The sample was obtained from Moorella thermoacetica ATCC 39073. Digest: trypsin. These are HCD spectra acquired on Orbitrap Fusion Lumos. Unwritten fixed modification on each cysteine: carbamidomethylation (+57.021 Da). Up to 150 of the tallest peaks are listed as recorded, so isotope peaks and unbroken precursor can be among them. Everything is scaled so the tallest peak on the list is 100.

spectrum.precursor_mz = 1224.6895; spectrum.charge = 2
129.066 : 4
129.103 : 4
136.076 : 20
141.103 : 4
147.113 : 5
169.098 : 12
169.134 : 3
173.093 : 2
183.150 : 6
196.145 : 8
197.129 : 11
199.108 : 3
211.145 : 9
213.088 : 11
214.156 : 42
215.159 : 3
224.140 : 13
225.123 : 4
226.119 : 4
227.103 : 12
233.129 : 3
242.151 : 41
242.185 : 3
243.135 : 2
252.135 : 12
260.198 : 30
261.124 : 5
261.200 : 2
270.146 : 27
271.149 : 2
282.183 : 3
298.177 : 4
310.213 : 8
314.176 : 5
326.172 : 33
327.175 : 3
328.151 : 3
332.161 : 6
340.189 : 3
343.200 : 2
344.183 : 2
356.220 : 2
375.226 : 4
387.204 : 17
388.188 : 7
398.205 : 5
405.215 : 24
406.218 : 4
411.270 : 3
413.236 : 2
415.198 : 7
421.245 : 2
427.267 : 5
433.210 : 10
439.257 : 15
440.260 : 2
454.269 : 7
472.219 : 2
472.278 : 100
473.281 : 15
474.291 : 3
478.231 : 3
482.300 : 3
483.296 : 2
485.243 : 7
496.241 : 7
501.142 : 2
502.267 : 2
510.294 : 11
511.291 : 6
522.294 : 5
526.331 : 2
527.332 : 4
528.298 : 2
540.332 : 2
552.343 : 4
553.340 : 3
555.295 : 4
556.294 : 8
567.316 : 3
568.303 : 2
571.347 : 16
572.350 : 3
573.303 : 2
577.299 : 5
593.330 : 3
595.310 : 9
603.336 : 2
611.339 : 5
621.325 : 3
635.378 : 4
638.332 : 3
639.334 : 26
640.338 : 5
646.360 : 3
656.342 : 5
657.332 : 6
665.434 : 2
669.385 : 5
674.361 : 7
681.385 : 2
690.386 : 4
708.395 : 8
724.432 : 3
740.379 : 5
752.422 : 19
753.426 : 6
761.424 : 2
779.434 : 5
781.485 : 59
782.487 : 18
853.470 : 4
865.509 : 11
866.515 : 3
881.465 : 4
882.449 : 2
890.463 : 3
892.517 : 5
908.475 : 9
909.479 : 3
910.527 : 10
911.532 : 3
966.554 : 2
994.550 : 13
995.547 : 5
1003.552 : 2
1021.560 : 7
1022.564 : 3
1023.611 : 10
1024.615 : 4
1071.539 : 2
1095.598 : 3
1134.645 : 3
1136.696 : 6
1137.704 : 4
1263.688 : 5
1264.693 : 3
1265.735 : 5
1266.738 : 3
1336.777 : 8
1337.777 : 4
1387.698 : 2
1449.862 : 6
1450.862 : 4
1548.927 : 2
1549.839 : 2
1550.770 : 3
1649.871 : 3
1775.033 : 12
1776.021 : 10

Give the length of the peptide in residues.
Residues: 22.

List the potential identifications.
{"QIYPATPEVLAEILEPIVPDLK": "99%"}

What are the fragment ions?
129.103 y1-H2O+, 136.076 imm Y, 141.103 int PA-CO, 147.113 y1+, 169.098 int PA, 169.134 int VP-CO, 173.093 int AT, 183.150 int PI-CO, 197.129 int VP, 199.108 int TP, 211.145 int PI, 213.088 int PD, 214.156 a2+, 215.159 a2+ iso1, 224.140 b2-H2O+, 225.123 b2-NH3+, 227.103 int PE, 233.129 int YP-CO, 242.151 b2+, 242.185 y2-H2O+, 243.135 int EI, 252.135 int PAT-H2O, 260.198 y2+, 261.124 int YP, 261.200 y2+ iso1, 270.146 int PAT, 271.149 int PAT iso1, 310.213 int PIV, 326.172 int PEV, 327.175 int PEV iso1, 328.151 int TPE, 332.161 int YPA, 340.189 int LEP, 356.220 int EIL, 375.226 y3+, 387.204 b3-H2O+, 388.188 b3-NH3+, 405.215 b3+, 406.218 b3+ iso1, 433.210 int YPAT, 439.257 int PEVL, 440.260 int PEVL iso1, 454.269 y4-H2O+, 472.278 y4+, 473.281 y4+ iso1, 485.243 b4-NH3+, 496.241 int PATPE, 502.267 b4+, 510.294 int PEVLA, 522.294 int PIVPD, 553.340 y5-H2O+, 555.295 b5-H2O+, 571.347 y5+, 572.350 y5+ iso1, 573.303 b5+, 595.310 int PATPEV, 635.378 int PIVPDL, 639.334 int PEVLAE, 640.338 int PEVLAE iso1, 656.342 b6-H2O+, 657.332 b6-NH3+, 781.485 y7+, 782.487 y7+ iso1, 892.517 y8-H2O+, 910.527 y8+, 911.532 y8+ iso1, 1023.611 y9+, 1024.615 y9+ iso1, 1095.598 y20-NH3++, 1136.696 y10+, 1137.704 y10+ iso1, 1265.735 y11+, 1266.738 y11+ iso1, 1336.777 y12+, 1337.777 y12+ iso1, 1449.862 y13+, 1450.862 y13+ iso1, 1548.927 y14+, 1649.871 b15-H2O+, 1775.033 y16+

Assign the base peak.
The peak at m/z 472.278 comes from y4+, that is, the last 4 residues (PDLK), charge 1+.

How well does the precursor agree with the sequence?
Error in ppm: +3.3 (calculated m/z 1224.6854).